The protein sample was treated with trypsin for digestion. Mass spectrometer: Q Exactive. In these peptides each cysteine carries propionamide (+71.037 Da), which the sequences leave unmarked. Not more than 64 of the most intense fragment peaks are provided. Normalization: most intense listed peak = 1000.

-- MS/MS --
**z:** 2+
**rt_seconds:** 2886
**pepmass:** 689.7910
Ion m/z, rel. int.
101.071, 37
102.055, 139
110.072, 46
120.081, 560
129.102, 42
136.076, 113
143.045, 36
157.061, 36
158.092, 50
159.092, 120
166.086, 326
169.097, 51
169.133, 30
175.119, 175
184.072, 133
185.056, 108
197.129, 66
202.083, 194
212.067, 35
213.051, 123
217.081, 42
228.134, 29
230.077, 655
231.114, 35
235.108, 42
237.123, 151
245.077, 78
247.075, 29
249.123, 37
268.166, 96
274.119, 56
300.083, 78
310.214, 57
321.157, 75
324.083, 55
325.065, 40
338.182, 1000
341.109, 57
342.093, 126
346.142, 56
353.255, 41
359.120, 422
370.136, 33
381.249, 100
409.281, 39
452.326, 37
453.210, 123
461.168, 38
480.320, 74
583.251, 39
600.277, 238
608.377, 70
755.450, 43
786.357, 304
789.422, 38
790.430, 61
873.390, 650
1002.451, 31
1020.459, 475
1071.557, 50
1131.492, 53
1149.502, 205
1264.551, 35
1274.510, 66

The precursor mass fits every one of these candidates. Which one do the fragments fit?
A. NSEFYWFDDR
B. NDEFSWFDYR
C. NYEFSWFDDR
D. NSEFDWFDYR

Best fit: B
Match counts for b and y ions: 3 for A, 10 for B, 2 for C and 7 for D.

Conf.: secure, 99%
Ions assigned: 102.055 -> immonium E, 120.081 -> immonium F, 136.076 -> immonium Y, 158.092 -> y1-NH3, 159.092 -> immonium W, 175.119 -> y1, 202.083 -> a2, 212.067 -> b2-H2O, 213.051 -> b2-NH3, 217.081 -> int DE-CO, 230.077 -> b2, 235.108 -> int FS, 245.077 -> int DE, 274.119 -> int SW, 321.157 -> y2-NH3, 338.182 -> y2, 341.109 -> b3-H2O, 342.093 -> b3-NH3, 359.120 -> b3, 453.210 -> y3, 583.251 -> y4-NH3, 600.277 -> y4, 786.357 -> y5, 873.390 -> y6, 1002.451 -> y7-H2O, 1020.459 -> y7, 1131.492 -> y8-H2O, 1149.502 -> y8